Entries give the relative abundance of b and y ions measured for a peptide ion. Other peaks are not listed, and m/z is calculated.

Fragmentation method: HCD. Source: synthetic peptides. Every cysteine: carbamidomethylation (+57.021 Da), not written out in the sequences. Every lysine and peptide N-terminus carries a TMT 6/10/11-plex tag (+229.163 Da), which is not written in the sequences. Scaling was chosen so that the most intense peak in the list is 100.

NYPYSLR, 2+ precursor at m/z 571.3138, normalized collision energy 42
[175.1190, 100.00] y1
[288.2030, 9.00] y2
[318.1792, 1.00] y5^2
[344.2131, 77.98] b1
[375.2350, 7.00] y3
[507.2765, 89.01] b2
[538.2984, 3.00] y4
[604.3292, 5.00] b3
[635.3511, 18.99] y5
[767.3926, 13.00] b4
[798.4145, 7.00] y6
[854.4246, 10.00] b5

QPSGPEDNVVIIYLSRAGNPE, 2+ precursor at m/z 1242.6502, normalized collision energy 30
[245.1132, 10.00] y2
[358.2288, 100.00] b1
[359.1561, 1.00] y3
[455.2816, 2.00] b2
[542.3136, 11.00] b3
[599.3350, 10.00] b4
[643.3158, 3.00] y6
[730.3478, 7.00] y7
[825.4304, 5.00] b6
[843.4319, 9.00] y8
[940.4573, 22.00] b7
[999.5465, 5.00] b16^2
[1006.4952, 14.00] y9
[1035.0651, 1.00] b17^2
[1054.5002, 2.00] b8
[1064.0394, 22.00] y20^2
[1119.5793, 11.00] y10
[1120.5973, 18.01] b19^2
[1153.5687, 5.00] b9
[1169.1237, 2.00] b20^2
[1232.6633, 9.00] y11
[1252.6371, 6.00] b10
[1331.7318, 5.00] y12
[1365.7212, 4.00] b11
[1430.8002, 1.00] y13
[1478.8052, 3.00] b12
[1544.8431, 8.00] y14

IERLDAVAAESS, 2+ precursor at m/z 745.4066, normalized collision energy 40
[106.0499, 15.26] y1
[193.0819, 28.83] y2
[343.2543, 11.87] b1
[464.2767, 54.26] b6^2
[472.2969, 13.57] b2
[513.8109, 66.10] b7^2
[549.3295, 100.00] b8^2
[584.8480, 52.57] b9^2
[628.3979, 6.78] b3
[649.3693, 35.60] b10^2
[692.8853, 6.78] b11^2
[741.4821, 3.39] b4
[856.5090, 28.83] b5
[927.5461, 15.26] b6
[1018.5164, 1.70] y10
[1026.6145, 11.87] b7
[1097.6516, 15.26] b8
[1147.5590, 1.70] y11
[1168.6887, 6.78] b9
[1297.7313, 1.70] b10

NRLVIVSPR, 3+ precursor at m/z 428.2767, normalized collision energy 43
[175.1190, 81.15] y1
[250.6608, 88.43] b2^2
[272.1717, 43.48] y2
[307.2028, 23.19] b3^2
[344.2131, 31.88] b1
[356.7370, 66.65] b4^2
[359.2037, 47.83] y3
[413.2790, 66.65] b5^2
[458.2722, 100.00] y4
[462.8132, 26.10] b6^2
[470.3085, 5.80] y8^2
[500.3142, 5.80] b2
[506.3293, 15.94] b7^2
[571.3562, 81.15] y5
[613.3983, 5.80] b3
[670.4246, 40.58] y6
[712.4667, 13.05] b4
[783.5087, 17.40] y7
[825.5508, 11.60] b5

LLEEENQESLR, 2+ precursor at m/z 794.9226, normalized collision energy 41
[175.1190, 100.00] y1
[288.2030, 15.00] y2
[343.2543, 91.02] b1
[375.2350, 46.00] y3
[456.3383, 56.01] b2
[504.2776, 12.00] y4
[585.3809, 66.02] b3
[632.3362, 11.00] y5
[714.4235, 58.98] b4
[746.3792, 35.01] y6
[843.4661, 46.00] b5
[875.4218, 23.00] y7
[957.5090, 23.00] b6
[1004.4644, 28.00] y8
[1085.5676, 10.00] b7
[1133.5070, 18.99] y9
[1214.6102, 6.00] b8
[1246.5909, 27.00] y10
[1301.6422, 2.00] b9

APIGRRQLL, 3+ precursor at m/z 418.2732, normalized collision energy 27
[132.1019, 46.66] y1
[245.1860, 10.00] y2
[301.2073, 100.00] b1
[362.7370, 13.33] b5^2
[371.7378, 6.67] y6^2
[373.2445, 3.33] y3
[398.2601, 18.33] b2
[440.7876, 36.67] b6^2
[476.8062, 23.33] y8^2
[504.8168, 3.33] b7^2
[511.3441, 8.33] b3
[568.3656, 3.33] b4